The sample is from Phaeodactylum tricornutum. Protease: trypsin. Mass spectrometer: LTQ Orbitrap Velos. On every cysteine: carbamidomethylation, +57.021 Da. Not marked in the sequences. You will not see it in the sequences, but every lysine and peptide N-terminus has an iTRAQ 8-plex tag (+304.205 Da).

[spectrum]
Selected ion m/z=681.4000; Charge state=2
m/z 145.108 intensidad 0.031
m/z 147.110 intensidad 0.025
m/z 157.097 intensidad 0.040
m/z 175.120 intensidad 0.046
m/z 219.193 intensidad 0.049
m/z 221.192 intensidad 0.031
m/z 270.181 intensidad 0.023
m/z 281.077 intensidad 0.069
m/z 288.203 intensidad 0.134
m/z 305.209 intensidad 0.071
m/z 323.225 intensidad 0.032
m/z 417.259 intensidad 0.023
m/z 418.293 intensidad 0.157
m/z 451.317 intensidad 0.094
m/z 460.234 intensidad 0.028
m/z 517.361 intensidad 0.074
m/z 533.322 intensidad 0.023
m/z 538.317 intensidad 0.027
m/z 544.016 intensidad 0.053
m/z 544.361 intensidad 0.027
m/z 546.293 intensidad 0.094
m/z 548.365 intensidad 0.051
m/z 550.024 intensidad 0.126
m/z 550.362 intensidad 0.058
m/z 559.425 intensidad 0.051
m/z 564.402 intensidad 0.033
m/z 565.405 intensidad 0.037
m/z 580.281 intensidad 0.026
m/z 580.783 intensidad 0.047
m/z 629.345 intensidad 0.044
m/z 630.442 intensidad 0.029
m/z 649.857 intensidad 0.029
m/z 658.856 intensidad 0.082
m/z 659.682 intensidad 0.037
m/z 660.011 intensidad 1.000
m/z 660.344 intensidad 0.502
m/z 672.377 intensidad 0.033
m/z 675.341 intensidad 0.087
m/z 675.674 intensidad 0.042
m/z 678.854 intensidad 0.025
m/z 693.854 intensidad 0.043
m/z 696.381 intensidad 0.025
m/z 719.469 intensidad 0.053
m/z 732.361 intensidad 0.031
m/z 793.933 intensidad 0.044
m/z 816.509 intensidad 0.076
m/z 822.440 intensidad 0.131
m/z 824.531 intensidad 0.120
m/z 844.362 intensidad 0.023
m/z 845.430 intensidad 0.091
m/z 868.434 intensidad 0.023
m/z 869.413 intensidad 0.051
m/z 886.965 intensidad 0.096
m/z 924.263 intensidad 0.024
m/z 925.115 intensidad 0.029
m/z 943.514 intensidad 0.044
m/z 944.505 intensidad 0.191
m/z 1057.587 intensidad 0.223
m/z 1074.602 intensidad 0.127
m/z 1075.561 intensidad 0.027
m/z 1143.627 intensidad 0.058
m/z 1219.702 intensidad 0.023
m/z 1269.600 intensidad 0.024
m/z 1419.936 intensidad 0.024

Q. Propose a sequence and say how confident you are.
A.
1. LVLADEEIR | 99%

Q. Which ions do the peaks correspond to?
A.
ion	m/z
y1	175.120
y2	288.203
b1	418.293
b2	517.361
y4	546.293
b3	630.442
y6	732.361
b5	816.509
y7	845.430
y8	944.505
b7	1074.602

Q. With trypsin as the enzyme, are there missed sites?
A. Count: 0.

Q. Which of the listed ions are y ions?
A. y1, y2, y4, y6, y7 and y8.

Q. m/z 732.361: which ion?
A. The ion observed at m/z 732.361 is y6. It represents the last 6 residues (ADEEIR), charge 1+.

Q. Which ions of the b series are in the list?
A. b1, b2, b3, b5 and b7.